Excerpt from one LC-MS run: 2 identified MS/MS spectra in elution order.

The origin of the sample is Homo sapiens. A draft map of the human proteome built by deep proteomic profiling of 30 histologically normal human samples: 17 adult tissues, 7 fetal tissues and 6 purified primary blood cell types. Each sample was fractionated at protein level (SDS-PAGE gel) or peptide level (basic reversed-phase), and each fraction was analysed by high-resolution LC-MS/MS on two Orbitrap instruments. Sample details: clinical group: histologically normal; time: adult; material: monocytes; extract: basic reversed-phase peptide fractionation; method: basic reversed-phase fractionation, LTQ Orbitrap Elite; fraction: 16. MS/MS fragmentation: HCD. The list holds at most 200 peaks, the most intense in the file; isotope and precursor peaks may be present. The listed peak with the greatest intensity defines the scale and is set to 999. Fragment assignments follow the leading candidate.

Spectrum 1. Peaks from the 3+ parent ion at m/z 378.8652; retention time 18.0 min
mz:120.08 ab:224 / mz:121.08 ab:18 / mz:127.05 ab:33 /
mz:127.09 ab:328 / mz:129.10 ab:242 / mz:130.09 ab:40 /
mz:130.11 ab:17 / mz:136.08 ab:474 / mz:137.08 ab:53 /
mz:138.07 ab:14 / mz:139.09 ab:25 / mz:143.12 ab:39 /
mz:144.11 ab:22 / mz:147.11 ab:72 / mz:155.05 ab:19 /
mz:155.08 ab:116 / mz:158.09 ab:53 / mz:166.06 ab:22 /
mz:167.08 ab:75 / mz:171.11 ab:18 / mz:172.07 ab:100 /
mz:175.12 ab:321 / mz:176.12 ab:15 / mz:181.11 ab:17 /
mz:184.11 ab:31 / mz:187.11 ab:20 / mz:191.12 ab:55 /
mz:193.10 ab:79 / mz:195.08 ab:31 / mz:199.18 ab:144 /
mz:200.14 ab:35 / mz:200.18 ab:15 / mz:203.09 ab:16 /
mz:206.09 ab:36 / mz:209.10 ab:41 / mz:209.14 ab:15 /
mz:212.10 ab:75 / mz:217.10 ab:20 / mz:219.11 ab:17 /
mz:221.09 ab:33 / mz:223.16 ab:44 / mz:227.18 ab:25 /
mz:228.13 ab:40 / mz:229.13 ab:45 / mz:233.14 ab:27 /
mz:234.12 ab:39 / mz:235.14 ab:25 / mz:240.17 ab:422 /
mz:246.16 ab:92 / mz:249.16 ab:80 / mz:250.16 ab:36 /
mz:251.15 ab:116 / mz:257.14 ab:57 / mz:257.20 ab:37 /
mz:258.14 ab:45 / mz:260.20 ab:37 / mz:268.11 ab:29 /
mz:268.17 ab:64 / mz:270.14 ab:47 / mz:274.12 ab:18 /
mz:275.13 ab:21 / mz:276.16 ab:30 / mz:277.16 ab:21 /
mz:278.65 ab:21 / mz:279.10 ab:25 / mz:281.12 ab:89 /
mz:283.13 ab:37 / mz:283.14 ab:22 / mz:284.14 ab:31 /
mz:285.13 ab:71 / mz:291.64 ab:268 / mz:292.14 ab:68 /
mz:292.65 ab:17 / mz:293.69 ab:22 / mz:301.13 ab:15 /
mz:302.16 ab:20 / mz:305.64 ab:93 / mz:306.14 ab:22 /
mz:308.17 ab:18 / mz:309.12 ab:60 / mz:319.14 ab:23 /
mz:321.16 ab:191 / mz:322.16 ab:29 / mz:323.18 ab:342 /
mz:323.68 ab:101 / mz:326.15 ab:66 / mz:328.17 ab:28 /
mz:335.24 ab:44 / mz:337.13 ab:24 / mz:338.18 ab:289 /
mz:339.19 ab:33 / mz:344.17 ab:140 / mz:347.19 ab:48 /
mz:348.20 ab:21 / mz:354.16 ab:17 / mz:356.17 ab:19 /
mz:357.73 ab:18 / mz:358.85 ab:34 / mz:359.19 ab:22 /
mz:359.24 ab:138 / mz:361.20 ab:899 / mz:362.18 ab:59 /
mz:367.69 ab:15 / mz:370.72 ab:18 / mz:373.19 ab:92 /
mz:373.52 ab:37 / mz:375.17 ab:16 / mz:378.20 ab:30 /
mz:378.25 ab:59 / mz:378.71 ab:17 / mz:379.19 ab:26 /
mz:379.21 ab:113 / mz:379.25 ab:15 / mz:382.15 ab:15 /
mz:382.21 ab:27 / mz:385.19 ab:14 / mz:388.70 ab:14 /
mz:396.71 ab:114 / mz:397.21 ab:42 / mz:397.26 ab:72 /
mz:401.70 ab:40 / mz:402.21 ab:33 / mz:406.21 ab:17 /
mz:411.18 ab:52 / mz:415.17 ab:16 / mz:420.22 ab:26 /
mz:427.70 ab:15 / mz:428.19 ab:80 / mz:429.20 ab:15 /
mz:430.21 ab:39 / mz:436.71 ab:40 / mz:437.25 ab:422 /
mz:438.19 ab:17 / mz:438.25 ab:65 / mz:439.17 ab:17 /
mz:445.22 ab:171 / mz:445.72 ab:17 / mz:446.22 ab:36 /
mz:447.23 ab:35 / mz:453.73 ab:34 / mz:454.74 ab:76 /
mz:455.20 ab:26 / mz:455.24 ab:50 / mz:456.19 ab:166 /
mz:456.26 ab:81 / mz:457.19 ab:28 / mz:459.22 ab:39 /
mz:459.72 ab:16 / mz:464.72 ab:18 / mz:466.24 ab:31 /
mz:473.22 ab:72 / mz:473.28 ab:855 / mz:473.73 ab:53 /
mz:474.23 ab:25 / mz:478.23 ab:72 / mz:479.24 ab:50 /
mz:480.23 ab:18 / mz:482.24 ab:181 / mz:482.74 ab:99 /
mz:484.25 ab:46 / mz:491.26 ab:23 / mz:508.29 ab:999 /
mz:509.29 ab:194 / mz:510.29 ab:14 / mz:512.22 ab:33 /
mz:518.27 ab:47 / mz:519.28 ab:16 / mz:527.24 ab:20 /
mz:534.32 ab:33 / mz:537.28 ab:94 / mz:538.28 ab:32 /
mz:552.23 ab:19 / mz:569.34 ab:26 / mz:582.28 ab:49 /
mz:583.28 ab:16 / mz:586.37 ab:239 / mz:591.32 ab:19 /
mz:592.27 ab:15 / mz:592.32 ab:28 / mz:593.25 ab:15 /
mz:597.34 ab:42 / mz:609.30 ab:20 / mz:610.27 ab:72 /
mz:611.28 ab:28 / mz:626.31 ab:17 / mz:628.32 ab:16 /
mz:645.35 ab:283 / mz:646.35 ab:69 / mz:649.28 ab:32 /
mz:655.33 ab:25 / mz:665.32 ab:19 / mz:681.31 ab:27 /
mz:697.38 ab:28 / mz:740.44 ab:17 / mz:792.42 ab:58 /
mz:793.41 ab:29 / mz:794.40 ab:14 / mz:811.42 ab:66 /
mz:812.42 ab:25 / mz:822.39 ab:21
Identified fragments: 120.08 F immonium, 121.08 F immonium iso1, 136.08 Y immonium, 137.08 Y immonium iso1, 143.12 internal-AV-CO, 144.11 a1, 158.09 y1-NH3, 171.11 internal-AV, 172.07 internal-GN, 175.12 y1, 176.12 y1 iso1, 181.11 internal-HA-CO, 209.10 internal-HA, 212.10 b2-NH3, 229.13 b2, 257.14 internal-FH-CO, 285.13 internal-FH, 305.64 b5-NH3 2+, 306.14 b5-NH3 2+ iso1, 308.17 internal-HAV, 319.14 internal-GNF, 321.16 y2-NH3, 322.16 y2-NH3 iso1, 323.18 y5 2+, 323.68 y5 2+ iso1, 326.15 b3-NH3, 338.18 y2, 339.19 y2 iso1, 356.17 internal-FHA, 373.19 precursor-NH3 3+, 373.52 precursor-NH3 3+ iso1, 396.71 y6 2+, 397.21 y6 2+ iso1, 420.22 y3-NH3, 437.25 y3, 438.25 y3 iso1, 445.22 y7-NH3 2+, 445.72 y7-NH3 2+ iso1, 453.73 y7 2+, 455.24 internal-FHAV, 473.22 b4-NH3, 473.73 y8-NH3 2+, 474.23 y8-NH3 2+ iso1, 482.24 y8 2+, 482.74 y8 2+ iso1, 491.26 y4-NH3, 508.29 y4, 509.29 y4 iso1, 510.29 y4 iso2, 610.27 b5-NH3, 611.28 b5-NH3 iso1, 628.32 y5-NH3, 645.35 y5, 646.35 y5 iso1, 681.31 b6-NH3, 792.42 y6, 793.41 y6 iso1
Interpretation: [Carbamyl]-KGNFHAVYR (99%)
PTMs: carbamylation on the N-terminus | Error: +0.7 ppm | Taxon: Homo sapiens

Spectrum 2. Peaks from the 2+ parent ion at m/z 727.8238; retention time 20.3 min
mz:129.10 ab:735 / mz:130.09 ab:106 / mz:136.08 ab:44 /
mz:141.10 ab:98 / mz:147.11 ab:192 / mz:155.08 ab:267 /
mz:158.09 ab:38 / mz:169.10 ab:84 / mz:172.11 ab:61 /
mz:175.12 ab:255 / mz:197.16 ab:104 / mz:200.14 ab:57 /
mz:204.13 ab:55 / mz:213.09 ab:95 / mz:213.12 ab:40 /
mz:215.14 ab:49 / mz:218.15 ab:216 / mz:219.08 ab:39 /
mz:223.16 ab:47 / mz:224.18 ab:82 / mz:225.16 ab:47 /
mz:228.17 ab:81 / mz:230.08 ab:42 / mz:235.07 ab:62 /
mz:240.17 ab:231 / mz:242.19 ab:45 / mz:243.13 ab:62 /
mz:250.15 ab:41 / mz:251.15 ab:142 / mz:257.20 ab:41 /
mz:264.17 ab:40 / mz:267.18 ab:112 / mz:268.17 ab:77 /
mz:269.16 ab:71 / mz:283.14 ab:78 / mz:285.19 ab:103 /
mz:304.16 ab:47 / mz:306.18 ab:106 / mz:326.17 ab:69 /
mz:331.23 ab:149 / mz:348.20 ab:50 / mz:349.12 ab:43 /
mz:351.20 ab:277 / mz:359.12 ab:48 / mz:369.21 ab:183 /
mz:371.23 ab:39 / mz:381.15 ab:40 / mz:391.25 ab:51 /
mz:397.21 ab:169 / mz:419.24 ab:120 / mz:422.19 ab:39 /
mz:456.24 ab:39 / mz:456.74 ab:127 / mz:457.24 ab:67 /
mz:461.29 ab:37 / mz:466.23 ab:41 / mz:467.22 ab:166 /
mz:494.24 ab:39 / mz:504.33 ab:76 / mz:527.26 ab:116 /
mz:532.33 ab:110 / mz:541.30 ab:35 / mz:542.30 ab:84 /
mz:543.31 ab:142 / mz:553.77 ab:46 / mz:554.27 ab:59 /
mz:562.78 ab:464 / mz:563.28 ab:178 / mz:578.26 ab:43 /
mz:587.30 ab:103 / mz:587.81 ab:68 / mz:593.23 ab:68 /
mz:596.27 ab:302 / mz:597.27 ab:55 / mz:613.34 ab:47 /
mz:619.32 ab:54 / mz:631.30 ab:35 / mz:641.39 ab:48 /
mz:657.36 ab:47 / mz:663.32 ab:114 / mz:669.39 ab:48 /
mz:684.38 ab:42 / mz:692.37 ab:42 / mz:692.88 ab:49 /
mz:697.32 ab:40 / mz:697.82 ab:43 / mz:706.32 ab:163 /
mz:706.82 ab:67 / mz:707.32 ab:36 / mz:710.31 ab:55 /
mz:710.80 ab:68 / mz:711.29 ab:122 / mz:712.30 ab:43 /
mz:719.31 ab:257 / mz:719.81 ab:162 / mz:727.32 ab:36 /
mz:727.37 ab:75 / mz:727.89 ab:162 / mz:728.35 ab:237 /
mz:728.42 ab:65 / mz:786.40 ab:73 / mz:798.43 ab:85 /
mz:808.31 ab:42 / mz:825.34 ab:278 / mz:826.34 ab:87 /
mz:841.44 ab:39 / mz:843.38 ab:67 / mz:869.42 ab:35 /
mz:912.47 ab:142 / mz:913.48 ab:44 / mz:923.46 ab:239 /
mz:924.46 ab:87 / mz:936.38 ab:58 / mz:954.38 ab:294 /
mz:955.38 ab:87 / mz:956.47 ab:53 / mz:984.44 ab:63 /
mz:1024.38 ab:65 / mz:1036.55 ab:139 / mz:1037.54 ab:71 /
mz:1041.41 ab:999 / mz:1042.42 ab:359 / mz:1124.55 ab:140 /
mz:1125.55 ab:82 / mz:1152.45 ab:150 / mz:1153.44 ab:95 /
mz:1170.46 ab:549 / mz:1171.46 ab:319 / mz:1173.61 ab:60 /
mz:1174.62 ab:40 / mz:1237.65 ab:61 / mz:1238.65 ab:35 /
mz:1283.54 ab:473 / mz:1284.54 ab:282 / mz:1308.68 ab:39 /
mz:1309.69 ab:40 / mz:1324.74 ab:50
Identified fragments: 136.08 Y immonium, 158.09 y1-NH3, 172.11 b1, 175.12 y1, 257.20 a2, 267.18 b2-H2O, 268.17 b2-NH3, 285.19 b2, 304.16 y2, 359.12 internal-END, 397.21 b3-NH3, 467.22 y3, 578.26 y4-H2O, 596.27 y4, 597.27 y4 iso1, 711.29 y5, 712.30 y5 iso1, 719.31 precursor-NH3 2+, 719.81 precursor-NH3 2+ iso1, 808.31 y6-NH3, 825.34 y6, 826.34 y6 iso1, 936.38 y7-H2O, 954.38 y7, 955.38 y7 iso1, 1024.38 y8-NH3, 1041.41 y8, 1042.42 y8 iso1, 1152.45 y9-H2O, 1153.44 y9-H2O iso1, 1170.46 y9, 1171.46 y9 iso1, 1283.54 y10, 1284.54 y10 iso1
Interpretation: [Carbamyl]-KLESENDEYER (99%)
PTMs: carbamylation on the N-terminus | Error: +0.6 ppm | Taxon: Homo sapiens
Probable co-eluting peptide: APLHLHENPDLAK, 2+, precursor 727.89. Ions: 147.11 y1, 169.10 b2, 218.15 y2, 331.23 y3, 419.24 b4, 532.33 b5, 543.31 y5, 657.36 y6, 669.39 b6, 786.40 y7, 798.43 b7, 912.47 b8, 923.46 y8, 1036.55 y9, 1124.55 b10